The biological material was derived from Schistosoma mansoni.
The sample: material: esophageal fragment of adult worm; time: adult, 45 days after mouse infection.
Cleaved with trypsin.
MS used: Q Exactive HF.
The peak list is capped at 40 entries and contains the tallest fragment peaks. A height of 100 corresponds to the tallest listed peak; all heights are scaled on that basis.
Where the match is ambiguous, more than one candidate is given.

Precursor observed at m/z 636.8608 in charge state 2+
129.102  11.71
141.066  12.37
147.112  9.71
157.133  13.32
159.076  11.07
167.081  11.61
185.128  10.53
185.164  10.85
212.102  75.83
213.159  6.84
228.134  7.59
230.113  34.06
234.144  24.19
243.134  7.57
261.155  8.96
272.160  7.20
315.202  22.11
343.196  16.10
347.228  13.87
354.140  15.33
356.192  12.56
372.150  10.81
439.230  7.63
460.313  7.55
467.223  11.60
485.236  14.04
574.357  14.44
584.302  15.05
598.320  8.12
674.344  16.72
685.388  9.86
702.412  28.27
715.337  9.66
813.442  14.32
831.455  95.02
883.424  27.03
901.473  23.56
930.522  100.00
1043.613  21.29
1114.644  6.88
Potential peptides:
- ASALVEQNLISK | 99%
Mods: none; Explained intensity: 81%; Source protein: Glutamate dehydrogenase (G4LYZ1); Location: 52-63; Species: Schistosoma mansoni; Neutral mass: 1271.707 Da; Residues the ladder does not order: A1-S2
Explained peaks: {"129.10": "y_1-H2O", "141.07": "b_2-H2O", "147.11": "y_1", "157.13": "int. AL-CO", "159.08": "b_2", "185.13": "int. AL", "185.16": "int. LV-CO", "212.10": "b_3-H2O", "213.16": "int. LV", "228.13": "int. NL", "230.11": "b_3", "234.14": "y_2", "272.16": "int. SAL", "315.20": "a_4", "343.20": "b_4", "347.23": "y_3", "354.14": "int. EQN-H2O", "356.19": "int. QNL", "372.15": "int. EQN", "460.31": "y_4", "485.24": "int. EQNL", "574.36": "y_5", "685.39": "y_6-NH3", "702.41": "y_6", "813.44": "y_7-H2O", "831.46": "y_7", "930.52": "y_8", "1043.61": "y_9", "1114.64": "y_10"}